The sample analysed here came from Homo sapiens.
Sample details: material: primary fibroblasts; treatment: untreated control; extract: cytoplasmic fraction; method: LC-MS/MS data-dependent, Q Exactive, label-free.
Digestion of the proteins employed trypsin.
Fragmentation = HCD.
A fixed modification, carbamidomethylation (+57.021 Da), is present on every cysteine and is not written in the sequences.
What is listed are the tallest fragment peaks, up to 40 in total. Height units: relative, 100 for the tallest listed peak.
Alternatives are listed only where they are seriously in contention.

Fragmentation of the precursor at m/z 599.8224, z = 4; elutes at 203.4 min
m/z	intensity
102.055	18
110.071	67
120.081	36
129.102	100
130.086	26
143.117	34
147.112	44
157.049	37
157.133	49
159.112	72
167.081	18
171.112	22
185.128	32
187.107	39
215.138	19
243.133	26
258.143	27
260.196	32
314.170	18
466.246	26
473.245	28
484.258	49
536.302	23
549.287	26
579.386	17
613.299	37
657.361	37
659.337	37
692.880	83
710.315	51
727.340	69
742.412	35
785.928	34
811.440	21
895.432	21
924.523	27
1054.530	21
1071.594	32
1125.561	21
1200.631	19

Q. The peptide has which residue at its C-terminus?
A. K = lysine.

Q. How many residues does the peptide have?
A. Length: 20 residues.

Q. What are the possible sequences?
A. [Gln->pyro-Glu]-QMKLENVSVALEFLEREHIK
Confidence: near certain

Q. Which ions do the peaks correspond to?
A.
mz,ion
102.06,imm. E
110.07,imm. H
120.08,imm. F
129.10,y1-18
130.09,y1-17
143.12,internal VA-28
147.11,y1
157.13,internal AL-28
159.11,internal VS-28
171.11,internal VA
185.13,internal AL
187.11,internal VS
215.14,internal LE-28
243.13,internal LE
258.14,internal SVA
260.20,y2
314.17,internal ALE
466.25,b4-18
484.26,b4
536.30,y8^2
613.30,b5
657.36,y10^2
692.88,y11^2
710.32,b6-17
727.34,b6
742.41,y12^2
785.93,y13^2
811.44,y6
895.43,b8-18
924.52,y7
1071.59,y8
1200.63,y9

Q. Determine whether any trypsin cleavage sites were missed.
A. Yes, 2; the enzyme did not cut after K3 and R16.

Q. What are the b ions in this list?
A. b4, b5 and b6.

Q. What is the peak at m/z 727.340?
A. mz=727.340; ion=b6; description=the first 6 residues (QMKLEN), charge 1+

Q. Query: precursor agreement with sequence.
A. The calculated m/z equals 599.8215; accordingly, the error equals +1.5 ppm.